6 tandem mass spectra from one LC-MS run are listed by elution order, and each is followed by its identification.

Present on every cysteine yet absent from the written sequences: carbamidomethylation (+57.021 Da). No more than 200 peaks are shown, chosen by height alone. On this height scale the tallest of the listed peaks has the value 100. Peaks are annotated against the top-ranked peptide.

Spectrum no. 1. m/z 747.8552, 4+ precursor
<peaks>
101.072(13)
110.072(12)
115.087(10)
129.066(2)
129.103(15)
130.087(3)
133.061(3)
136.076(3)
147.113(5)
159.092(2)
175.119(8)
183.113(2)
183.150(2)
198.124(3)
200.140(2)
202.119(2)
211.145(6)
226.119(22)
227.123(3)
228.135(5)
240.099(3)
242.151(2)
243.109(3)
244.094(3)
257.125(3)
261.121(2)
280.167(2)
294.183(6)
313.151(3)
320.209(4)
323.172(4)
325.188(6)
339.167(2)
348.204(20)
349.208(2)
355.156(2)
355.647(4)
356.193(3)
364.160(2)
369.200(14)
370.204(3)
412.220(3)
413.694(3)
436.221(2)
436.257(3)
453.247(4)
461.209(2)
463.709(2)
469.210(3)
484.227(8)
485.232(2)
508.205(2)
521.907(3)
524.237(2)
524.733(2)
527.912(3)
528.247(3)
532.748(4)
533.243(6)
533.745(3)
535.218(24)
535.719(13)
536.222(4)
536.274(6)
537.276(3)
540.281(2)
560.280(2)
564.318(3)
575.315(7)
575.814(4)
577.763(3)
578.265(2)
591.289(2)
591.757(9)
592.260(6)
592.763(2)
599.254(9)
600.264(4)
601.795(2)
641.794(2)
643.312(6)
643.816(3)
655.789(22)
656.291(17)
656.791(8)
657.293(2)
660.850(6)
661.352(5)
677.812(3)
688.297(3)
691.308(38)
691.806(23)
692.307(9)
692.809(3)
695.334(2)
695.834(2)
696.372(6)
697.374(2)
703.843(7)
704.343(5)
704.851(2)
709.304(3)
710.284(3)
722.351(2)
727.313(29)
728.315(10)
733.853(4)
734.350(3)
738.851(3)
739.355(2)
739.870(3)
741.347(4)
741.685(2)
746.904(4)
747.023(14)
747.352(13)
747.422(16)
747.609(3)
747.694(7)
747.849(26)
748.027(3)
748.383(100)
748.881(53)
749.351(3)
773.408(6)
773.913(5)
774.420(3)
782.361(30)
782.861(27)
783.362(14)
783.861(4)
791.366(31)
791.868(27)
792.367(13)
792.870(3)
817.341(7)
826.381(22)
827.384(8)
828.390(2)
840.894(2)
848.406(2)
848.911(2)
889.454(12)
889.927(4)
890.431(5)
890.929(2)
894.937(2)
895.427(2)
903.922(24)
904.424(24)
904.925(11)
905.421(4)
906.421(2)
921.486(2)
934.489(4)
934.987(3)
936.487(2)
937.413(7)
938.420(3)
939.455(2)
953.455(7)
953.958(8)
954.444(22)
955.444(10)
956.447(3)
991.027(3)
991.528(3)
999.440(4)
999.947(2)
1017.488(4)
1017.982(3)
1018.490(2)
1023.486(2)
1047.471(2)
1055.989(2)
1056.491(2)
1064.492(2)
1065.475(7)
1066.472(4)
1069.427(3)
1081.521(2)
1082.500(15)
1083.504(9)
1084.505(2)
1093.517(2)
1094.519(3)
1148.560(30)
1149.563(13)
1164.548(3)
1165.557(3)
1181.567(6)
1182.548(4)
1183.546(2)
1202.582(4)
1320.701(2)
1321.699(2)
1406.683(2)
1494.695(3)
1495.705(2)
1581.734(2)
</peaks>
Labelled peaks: imm Q at 101.072, imm H at 110.072, imm Y at 136.076, y1 at 175.119, internal PQ-CO at 198.124, internal QV-CO at 200.140, internal PQ at 226.119, internal PQ isotope at 227.123, internal QV at 228.135, internal IQ at 242.151, y6^3 at 243.109, internal QD at 244.094, internal QQ at 257.125, internal SPQ at 313.151, internal PQV at 325.188, y6-H2O^2 at 355.156, y6-NH3^2 at 355.647, internal QVQ at 356.193, y6^2 at 364.160, y3 at 369.200, y3 isotope at 370.204, internal SPQV at 412.220, y7^2 at 413.694, internal PQVQ at 453.247, b11^3 at 461.209, y8-NH3^2 at 469.210, y4 at 484.227, y4 isotope at 485.232, b4-NH3 at 508.205, b13^3 at 527.912, b13^3 isotope at 528.247, y9-H2O^2 at 532.748, y9-NH3^2 at 533.243, y9-NH3^2 isotope at 533.745, b8^2 at 535.218, b8^2 isotope at 535.719, b8^2 2nd isotope at 536.222, y14^3 at 536.274, y10^2 at 591.289, b9^2 at 591.757, b9^2 isotope at 592.260, b9^2 2nd isotope at 592.763, y5 at 599.254, b10^2 at 655.789, b10^2 isotope at 656.291, b10^2 2nd isotope at 656.791, b10^2 3rd isotope at 657.293, b5 at 688.297, b11^2 at 691.308, b11^2 isotope at 691.806, b11^2 2nd isotope at 692.307, b11^2 3rd isotope at 692.809, y12-NH3^2 at 695.334, y12-NH3^2 isotope at 695.834, y12^2 at 703.843, y12^2 isotope at 704.343, y12^2 2nd isotope at 704.851, y6-H2O at 709.304, y6-NH3 at 710.284, y6 at 727.313, y6 isotope at 728.315, b12-H2O^2 at 738.851, b12-H2O^2 isotope at 739.355, prec^4 at 747.609, b13-H2O^2 at 782.361, b13-H2O^2 isotope at 782.861, b13-H2O^2 2nd isotope at 783.362, b13-H2O^2 3rd isotope at 783.861, b13^2 at 791.366, b13^2 isotope at 791.868, b13^2 2nd isotope at 792.367, b13^2 3rd isotope at 792.870, b6 at 817.341, y7 at 826.381, y7 isotope at 827.384, y7 2nd isotope at 828.390, y16-NH3^2 at 894.937, b15^2 at 903.922, b15^2 isotope at 904.424, b15^2 2nd isotope at 904.925, b15^2 3rd isotope at 905.421, y8-NH3 at 937.413, y8-NH3 isotope at 938.420, b16^2 at 953.455, b16^2 isotope at 953.958, y8 at 954.444, y8 isotope at 955.444, y8 2nd isotope at 956.447, b17^2 at 1017.488, b17^2 isotope at 1017.982, b17^2 2nd isotope at 1018.490, y9-H2O at 1064.492, y9-NH3 at 1065.475, y9-NH3 isotope at 1066.472, b8 at 1069.427, b18^2 at 1081.521, y9 at 1082.500, y9 isotope at 1083.504, y9 2nd isotope at 1084.505, y10-NH3 at 1164.548, y10-NH3 isotope at 1165.557, y10 at 1181.567, y12 at 1406.683, b12 at 1494.695, b12 isotope at 1495.705, b13 at 1581.734
Call: RHCAYEHDIQALSPQVQQVQDDGHR with an M+1 precursor
Certainty: fairly confident
Modifications: only the fixed ones | Explained intensity: 59%

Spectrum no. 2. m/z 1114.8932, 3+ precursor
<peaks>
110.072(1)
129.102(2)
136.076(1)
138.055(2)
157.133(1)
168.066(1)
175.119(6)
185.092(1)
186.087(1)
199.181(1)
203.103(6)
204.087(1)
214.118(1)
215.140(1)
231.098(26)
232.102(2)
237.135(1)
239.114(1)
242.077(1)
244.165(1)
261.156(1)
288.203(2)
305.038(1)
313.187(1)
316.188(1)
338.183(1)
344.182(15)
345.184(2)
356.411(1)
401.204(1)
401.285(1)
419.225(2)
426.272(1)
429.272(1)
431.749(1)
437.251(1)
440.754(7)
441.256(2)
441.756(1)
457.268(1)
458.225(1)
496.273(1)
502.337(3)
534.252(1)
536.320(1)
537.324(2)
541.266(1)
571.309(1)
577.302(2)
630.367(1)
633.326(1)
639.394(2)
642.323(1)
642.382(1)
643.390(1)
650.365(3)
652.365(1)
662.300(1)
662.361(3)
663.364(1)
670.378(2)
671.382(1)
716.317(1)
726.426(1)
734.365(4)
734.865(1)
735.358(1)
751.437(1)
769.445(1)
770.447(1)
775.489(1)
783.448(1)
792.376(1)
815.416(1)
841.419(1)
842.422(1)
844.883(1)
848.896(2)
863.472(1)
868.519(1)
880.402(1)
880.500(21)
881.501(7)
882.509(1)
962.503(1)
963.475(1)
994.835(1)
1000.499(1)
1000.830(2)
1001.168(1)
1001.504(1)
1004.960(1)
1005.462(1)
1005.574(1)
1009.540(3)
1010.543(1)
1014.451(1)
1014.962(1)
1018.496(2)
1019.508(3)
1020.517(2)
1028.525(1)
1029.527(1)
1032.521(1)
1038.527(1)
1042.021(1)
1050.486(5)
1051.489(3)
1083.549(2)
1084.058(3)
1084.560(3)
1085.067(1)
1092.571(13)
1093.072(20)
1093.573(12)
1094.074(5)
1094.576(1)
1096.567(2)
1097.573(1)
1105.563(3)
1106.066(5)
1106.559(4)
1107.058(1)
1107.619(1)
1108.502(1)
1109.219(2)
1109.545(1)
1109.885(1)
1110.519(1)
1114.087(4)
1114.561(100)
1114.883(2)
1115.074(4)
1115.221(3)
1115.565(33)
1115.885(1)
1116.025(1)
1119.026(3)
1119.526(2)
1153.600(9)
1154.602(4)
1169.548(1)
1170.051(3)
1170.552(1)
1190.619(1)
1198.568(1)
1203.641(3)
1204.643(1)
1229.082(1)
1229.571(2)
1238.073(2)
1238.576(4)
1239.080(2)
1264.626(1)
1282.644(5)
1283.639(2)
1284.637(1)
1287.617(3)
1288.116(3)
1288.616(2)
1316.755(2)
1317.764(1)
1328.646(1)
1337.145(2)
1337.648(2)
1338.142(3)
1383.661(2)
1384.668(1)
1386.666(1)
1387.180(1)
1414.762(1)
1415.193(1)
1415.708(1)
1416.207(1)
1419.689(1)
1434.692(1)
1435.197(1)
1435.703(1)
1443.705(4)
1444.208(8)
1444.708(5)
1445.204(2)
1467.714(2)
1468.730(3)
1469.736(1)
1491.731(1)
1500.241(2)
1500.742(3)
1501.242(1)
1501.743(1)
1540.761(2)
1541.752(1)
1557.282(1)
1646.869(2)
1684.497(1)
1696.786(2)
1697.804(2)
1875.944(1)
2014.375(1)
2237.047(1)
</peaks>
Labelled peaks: imm H at 110.072, y1 at 175.119, internal GQ at 186.087, a2 at 203.103, internal GGV at 214.118, internal TI at 215.140, b2 at 231.098, b2 isotope at 232.102, internal VH at 237.135, internal HT at 239.114, y2 at 288.203, internal GGVV at 313.187, a3 at 316.188, internal VHT at 338.183, b3 at 344.182, b3 isotope at 345.184, y3 at 401.285, a4 at 429.272, y8-H2O^2 at 431.749, internal VVHT at 437.251, y8^2 at 440.754, y8^2 isotope at 441.256, y8^2 2nd isotope at 441.756, b4 at 457.268, b5-H2O at 496.273, y4 at 502.337, internal PISQN(+0.98) at 541.266, b6 at 571.309, y11^2 at 577.302, y5 at 639.394, a7 at 642.382, a7 isotope at 643.390, b7-H2O at 652.365, b7 at 670.378, b7 isotope at 671.382, y6 at 726.426, y14^2 at 734.365, y14^2 isotope at 734.865, b8-H2O at 751.437, b8 at 769.445, b8 isotope at 770.447, y7 at 783.448, y17^2 at 848.896, y8-NH3 at 863.472, b9 at 868.519, y8 at 880.500, y8 isotope at 881.501, y8 2nd isotope at 882.509, y30^3 at 1000.499, y20-H2O^2 at 1004.960, y20-H2O^2 isotope at 1005.462, b10 at 1005.574, y9 at 1009.540, y9 isotope at 1010.543, y10 at 1096.567, y10 isotope at 1097.573, prec-NH3^3 at 1109.219, prec-NH3^3 isotope at 1109.545, prec-NH3^3 2nd isotope at 1109.885, y22-NH3^2 at 1110.519, prec^3 at 1114.883, prec^3 isotope at 1115.221, y22^2 at 1119.026, y22^2 isotope at 1119.526, y11 at 1153.600, y11 isotope at 1154.602, y23^2 at 1169.548, y24-H2O^2 at 1229.082, y24-NH3^2 at 1229.571, y24^2 at 1238.073, y24^2 isotope at 1238.576, y24^2 2nd isotope at 1239.080, y12-H2O at 1264.626, y12 at 1282.644, y12 isotope at 1283.639, y12 2nd isotope at 1284.637, y25^2 at 1287.617, y25^2 isotope at 1288.116, y25^2 2nd isotope at 1288.616, b13 at 1316.755, b13 isotope at 1317.764, y26-NH3^2 at 1328.646, y26^2 at 1337.145, y26^2 isotope at 1337.648, y26^2 2nd isotope at 1338.142, y27^2 at 1386.666, y27^2 isotope at 1387.180, y28^2 at 1415.193, y29-H2O^2 at 1434.692, y29-H2O^2 isotope at 1435.197, y29-H2O^2 2nd isotope at 1435.703, y29^2 at 1443.705, y29^2 isotope at 1444.208, y29^2 2nd isotope at 1444.708, y29^2 3rd isotope at 1445.204, y14 at 1467.714, y30-NH3^2 at 1491.731, y30^2 at 1500.241, y30^2 isotope at 1500.742, y30^2 2nd isotope at 1501.242, y30^2 3rd isotope at 1501.743, b16 at 1646.869, y17 at 1696.786, b19 at 1875.944, y22 at 2237.047
Call: TEIIGGVVVHTPISQN(+0.98)GGDGQEGSEPGSHTILR
Certainty: fairly confident
Modifications: deamidation on N16 | Explained intensity: 45%

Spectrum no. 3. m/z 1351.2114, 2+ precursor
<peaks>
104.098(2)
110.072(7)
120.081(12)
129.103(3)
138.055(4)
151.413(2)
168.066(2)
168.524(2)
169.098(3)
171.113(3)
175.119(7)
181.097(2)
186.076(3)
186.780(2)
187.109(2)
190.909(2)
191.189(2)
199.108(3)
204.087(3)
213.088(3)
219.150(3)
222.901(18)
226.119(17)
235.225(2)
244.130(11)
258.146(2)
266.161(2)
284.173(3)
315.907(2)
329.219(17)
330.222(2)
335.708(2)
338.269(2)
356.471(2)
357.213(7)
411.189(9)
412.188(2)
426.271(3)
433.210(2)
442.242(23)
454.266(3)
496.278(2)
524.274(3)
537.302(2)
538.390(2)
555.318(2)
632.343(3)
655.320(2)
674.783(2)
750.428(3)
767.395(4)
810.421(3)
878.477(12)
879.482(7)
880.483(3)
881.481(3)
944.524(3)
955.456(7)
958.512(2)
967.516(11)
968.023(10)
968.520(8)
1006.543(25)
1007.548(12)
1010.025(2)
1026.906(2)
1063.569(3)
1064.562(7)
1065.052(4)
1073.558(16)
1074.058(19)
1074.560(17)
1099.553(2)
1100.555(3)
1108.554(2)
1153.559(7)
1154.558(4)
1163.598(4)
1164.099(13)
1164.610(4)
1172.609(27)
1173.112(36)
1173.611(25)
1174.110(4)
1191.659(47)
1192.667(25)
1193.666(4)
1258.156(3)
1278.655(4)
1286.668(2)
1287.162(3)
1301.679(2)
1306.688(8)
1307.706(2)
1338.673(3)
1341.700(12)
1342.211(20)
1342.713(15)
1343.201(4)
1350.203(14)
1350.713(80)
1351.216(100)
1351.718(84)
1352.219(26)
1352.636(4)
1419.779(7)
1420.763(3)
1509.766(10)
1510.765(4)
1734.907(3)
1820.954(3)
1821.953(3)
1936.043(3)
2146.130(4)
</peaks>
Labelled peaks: imm H at 110.072, y1-H2O at 129.103, b2-H2O at 169.098, internal GL at 171.113, internal PT-H2O at 181.097, b2 at 187.109, internal PT at 199.108, internal PD at 213.088, b3-H2O at 226.119, b3 at 244.130, internal SGL at 258.146, y2-H2O at 266.161, y2 at 284.173, a4 at 329.219, a4 isotope at 330.222, b4 at 357.213, internal PTPD at 411.189, internal PTPD isotope at 412.188, a5 at 426.271, y4 at 442.242, b5 at 454.266, internal PTPDL at 524.274, b6-H2O at 537.302, b6 at 555.318, b8 at 767.395, y7 at 810.421, y17-H2O^2 at 958.512, b10 at 967.516, b10 isotope at 968.520, y9 at 1006.543, y9 isotope at 1007.548, b20-H2O^2 at 1063.569, y19-H2O^2 at 1064.562, y19^2 at 1073.558, y19^2 isotope at 1074.058, y19^2 2nd isotope at 1074.560, y21-H2O^2 at 1163.598, y21-NH3^2 at 1164.099, y21-NH3^2 isotope at 1164.610, y21^2 at 1172.609, y21^2 isotope at 1173.112, y21^2 2nd isotope at 1173.611, y21^2 3rd isotope at 1174.110, y11 at 1191.659, y11 isotope at 1192.667, y11 2nd isotope at 1193.666, y12 at 1306.688, prec-H2O^2 at 1341.700, prec-H2O^2 isotope at 1342.211, prec-H2O^2 2nd isotope at 1342.713, prec^2 at 1350.713, prec^2 isotope at 1351.216, prec^2 2nd isotope at 1351.718, prec^2 3rd isotope at 1352.219, y13 at 1419.779, b14 at 1509.766, b14 isotope at 1510.765, y16 at 1820.954, y16 isotope at 1821.953, y19 at 2146.130
Call: VSGLPTPDLSWQLDGKPVRPDSAHK with an M+1 precursor
Certainty: fairly confident
Modifications: none | Explained intensity: 80%

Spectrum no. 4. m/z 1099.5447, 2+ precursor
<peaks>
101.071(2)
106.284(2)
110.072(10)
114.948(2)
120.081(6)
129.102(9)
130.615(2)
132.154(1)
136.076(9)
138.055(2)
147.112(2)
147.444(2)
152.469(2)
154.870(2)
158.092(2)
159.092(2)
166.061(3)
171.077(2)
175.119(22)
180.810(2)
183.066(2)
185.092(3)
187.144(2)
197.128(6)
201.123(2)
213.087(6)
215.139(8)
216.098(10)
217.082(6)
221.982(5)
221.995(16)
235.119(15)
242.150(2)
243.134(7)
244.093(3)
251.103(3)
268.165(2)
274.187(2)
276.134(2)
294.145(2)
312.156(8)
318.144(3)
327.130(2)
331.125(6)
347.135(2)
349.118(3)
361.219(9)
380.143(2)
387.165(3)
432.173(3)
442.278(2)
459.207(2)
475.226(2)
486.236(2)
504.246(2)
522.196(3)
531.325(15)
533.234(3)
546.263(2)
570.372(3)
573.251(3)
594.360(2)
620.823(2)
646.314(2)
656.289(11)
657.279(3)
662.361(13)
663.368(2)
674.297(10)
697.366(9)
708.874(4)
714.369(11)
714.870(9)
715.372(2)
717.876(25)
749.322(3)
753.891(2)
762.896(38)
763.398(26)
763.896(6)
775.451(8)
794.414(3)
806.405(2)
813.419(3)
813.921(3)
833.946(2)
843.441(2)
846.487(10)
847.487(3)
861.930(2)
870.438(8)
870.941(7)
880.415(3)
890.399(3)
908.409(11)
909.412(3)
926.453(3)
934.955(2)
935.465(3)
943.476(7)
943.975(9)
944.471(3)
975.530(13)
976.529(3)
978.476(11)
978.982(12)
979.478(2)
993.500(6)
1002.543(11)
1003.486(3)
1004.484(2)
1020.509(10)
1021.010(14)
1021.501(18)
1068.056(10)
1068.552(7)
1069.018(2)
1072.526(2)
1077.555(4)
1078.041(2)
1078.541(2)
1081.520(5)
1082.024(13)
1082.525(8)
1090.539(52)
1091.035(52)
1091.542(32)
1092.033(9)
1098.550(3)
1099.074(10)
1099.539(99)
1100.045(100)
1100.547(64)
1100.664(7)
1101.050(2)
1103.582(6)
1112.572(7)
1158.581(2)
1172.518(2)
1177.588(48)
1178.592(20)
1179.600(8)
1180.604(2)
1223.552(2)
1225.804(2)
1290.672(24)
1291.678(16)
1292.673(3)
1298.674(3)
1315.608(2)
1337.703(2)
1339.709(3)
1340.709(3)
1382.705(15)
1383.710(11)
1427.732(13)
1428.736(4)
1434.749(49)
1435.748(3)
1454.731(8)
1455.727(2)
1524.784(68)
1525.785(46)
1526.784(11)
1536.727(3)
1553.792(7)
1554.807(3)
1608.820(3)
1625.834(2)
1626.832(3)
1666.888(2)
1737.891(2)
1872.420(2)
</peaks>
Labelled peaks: imm H at 110.072, y1-NH3 at 158.092, y1 at 175.119, internal LS at 201.123, a2 at 215.139, internal NT at 216.098, internal SE at 217.082, internal PH at 235.119, b2 at 243.134, internal EN at 244.093, y2 at 274.187, b3-H2O at 312.156, internal SEN at 331.125, y3 at 361.219, internal SENT at 432.173, b4 at 459.207, y5 at 531.325, b5 at 573.251, b6-H2O at 656.289, b6-NH3 at 657.279, y6 at 662.361, y6 isotope at 663.368, b6 at 674.297, y13^2 at 714.369, y13^2 isotope at 714.870, y13^2 2nd isotope at 715.372, y14-H2O^2 at 753.891, y14^2 at 762.896, y14^2 isotope at 763.398, y14^2 2nd isotope at 763.896, y7 at 775.451, y15^2 at 813.419, y15^2 isotope at 813.921, y8 at 846.487, y8 isotope at 847.487, y16-NH3^2 at 861.930, y16^2 at 870.438, y16^2 isotope at 870.941, a8 at 880.415, b8-H2O at 890.399, b8 at 908.409, b8 isotope at 909.412, y17-NH3^2 at 926.453, y17^2 at 934.955, y9 at 975.530, y9 isotope at 976.529, y18^2 at 978.476, y18^2 isotope at 978.982, y18^2 2nd isotope at 979.478, b9-H2O at 1003.486, b9-H2O isotope at 1004.484, prec^2 at 1099.539, prec^2 isotope at 1100.045, prec^2 2nd isotope at 1100.547, prec^2 3rd isotope at 1101.050, y11 at 1177.588, y11 isotope at 1178.592, y11 2nd isotope at 1179.600, y11 3rd isotope at 1180.604, b11 at 1223.552, y12 at 1290.672, y12 isotope at 1291.678, y12 2nd isotope at 1292.673, y13 at 1427.732, y13 isotope at 1428.736, y14 at 1524.784, y14 isotope at 1525.785, y14 2nd isotope at 1526.784, b14 at 1536.727, y15 at 1625.834, y15 isotope at 1626.832
Call: ELSENTPHLSDEALMGLSVR
Certainty: confident
Modifications: none | Explained intensity: 59%

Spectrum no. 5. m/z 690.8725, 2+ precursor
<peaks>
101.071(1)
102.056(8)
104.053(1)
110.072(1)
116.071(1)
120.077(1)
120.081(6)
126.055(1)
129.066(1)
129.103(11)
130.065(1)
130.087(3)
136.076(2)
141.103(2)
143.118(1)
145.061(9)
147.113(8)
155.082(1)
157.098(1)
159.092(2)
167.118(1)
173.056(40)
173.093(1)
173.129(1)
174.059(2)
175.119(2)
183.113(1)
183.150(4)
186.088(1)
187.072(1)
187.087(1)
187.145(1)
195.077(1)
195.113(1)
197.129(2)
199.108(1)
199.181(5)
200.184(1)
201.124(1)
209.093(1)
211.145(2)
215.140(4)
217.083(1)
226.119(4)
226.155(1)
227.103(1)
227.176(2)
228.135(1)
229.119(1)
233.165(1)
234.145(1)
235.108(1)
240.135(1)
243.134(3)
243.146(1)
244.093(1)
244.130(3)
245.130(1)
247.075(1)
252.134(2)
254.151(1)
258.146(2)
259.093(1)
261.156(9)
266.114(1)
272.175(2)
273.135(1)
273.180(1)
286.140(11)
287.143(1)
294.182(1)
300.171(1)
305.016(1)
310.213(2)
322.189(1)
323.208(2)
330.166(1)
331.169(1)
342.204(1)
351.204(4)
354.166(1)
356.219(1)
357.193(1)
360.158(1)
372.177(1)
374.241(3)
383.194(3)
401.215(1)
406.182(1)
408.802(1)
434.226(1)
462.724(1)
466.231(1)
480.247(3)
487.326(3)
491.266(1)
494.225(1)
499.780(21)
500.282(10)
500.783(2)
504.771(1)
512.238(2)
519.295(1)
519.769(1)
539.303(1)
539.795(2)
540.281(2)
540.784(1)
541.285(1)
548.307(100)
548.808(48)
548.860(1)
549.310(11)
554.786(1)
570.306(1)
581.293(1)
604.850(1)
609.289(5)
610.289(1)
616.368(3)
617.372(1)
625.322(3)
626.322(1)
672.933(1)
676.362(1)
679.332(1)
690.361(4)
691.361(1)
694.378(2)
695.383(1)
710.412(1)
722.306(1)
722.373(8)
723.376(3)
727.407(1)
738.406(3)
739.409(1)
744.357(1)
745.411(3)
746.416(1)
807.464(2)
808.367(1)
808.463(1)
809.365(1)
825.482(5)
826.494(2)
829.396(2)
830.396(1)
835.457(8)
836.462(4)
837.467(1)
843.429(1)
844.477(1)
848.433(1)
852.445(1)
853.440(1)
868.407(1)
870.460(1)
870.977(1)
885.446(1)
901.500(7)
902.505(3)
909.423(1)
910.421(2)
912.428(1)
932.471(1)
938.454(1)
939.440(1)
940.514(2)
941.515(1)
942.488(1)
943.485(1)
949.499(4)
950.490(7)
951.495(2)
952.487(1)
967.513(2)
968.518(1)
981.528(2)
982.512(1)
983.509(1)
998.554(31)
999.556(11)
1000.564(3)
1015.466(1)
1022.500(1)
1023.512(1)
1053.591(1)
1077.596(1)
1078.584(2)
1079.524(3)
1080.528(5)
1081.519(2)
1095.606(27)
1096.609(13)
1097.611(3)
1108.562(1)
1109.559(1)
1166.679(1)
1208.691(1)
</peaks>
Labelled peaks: imm E at 102.056, y1-H2O at 129.103, y1-NH3 at 130.087, a1 at 145.061, y1 at 147.113, internal PG at 155.082, internal GV at 157.098, internal PP-CO at 167.118, b1 at 173.056, b1 isotope at 174.059, internal LP-CO at 183.150, internal PP at 195.113, internal LL-CO at 199.181, internal LL-CO isotope at 200.184, internal VE-CO at 201.124, internal LP at 211.145, internal EL-CO at 215.140, internal LL at 227.176, internal LN at 228.135, internal VE at 229.119, internal EL at 243.134, y2-H2O at 243.146, y2-NH3 at 244.130, y2-NH3 isotope at 245.130, internal PPG at 252.134, internal PGV at 254.151, a2 at 258.146, internal EE at 259.093, y2 at 261.156, b2 at 286.140, b2 isotope at 287.143, internal PPGV at 351.204, internal EEL-H2O at 354.166, internal ELL at 356.219, internal EEL at 372.177, y3 at 374.241, b3 at 383.194, b4 at 480.247, y4 at 487.326, y9-NH3^2 at 491.266, y9^2 at 499.780, y9^2 isotope at 500.282, y9^2 2nd isotope at 500.783, internal PGVEE at 512.238, y10-H2O^2 at 539.303, y10-NH3^2 at 539.795, y10^2 at 548.307, y10^2 isotope at 548.808, y10^2 2nd isotope at 549.310, y11^2 at 604.850, internal PPGVEE at 609.289, internal PPGVEE isotope at 610.289, y5 at 616.368, y5 isotope at 617.372, internal PGVEEL at 625.322, internal PGVEEL isotope at 626.322, y6-H2O at 727.407, y6 at 745.411, y6 isotope at 746.416, y7 at 844.477, y8 at 901.500, y8 isotope at 902.505, y9-NH3 at 981.528, y9 at 998.554, y9 isotope at 999.556, y9 2nd isotope at 1000.564, y10-H2O at 1077.596, y10-NH3 at 1078.584, y10 at 1095.606, y10 isotope at 1096.609, y10 2nd isotope at 1097.611, y11 at 1208.691
Call: (+43.01)-ELPPGVEELLNK
Certainty: confident
Modifications: carbamylation on the N-terminus | Explained intensity: 74%

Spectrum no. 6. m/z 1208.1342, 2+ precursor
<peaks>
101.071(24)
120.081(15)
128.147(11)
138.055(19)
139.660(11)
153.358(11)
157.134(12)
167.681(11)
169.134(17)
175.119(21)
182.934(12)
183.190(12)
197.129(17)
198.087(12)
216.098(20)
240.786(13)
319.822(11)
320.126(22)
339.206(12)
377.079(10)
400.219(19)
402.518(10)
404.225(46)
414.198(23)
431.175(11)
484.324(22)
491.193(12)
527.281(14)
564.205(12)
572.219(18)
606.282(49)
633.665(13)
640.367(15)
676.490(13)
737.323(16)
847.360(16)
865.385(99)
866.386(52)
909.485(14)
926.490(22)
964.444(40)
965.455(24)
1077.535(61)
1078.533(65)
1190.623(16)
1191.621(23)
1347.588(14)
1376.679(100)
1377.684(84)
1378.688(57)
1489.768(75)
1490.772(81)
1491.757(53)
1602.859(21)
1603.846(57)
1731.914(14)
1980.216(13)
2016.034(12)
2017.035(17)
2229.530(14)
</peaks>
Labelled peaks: imm Q at 101.071, a2 at 157.134, y1 at 175.119, internal QS-H2O at 198.087, internal QS at 216.098, b4 at 400.219, y3 at 404.225, internal QSPT at 414.198, internal PTSQI at 527.281, y5 at 606.282, internal PTSQIL at 640.367, y6 at 737.323, y7-H2O at 847.360, y7 at 865.385, y7 isotope at 866.386, y16^2 at 909.485, b9 at 926.490, y8 at 964.444, y8 isotope at 965.455, y9 at 1077.535, y9 isotope at 1078.533, y10 at 1190.623, y10 isotope at 1191.621, y12 at 1376.679, y12 isotope at 1377.684, y12 2nd isotope at 1378.688, y13 at 1489.768, y13 isotope at 1490.772, y14 at 1602.859, y18 at 2016.034, y18 isotope at 2017.035
Call: ALQSPTSQILGEILVQMSDTQR
Certainty: confident
Modifications: none | Explained intensity: 71%

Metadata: Material from Homo sapiens was analysed. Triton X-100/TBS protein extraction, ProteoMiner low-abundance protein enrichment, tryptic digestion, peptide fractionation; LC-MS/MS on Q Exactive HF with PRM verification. Experimental condition: material: kidney tissue; method: LC-MS/MS, Q Exactive HF. The proteins had been digested by trypsin. The data were collected using HCD fragmentation.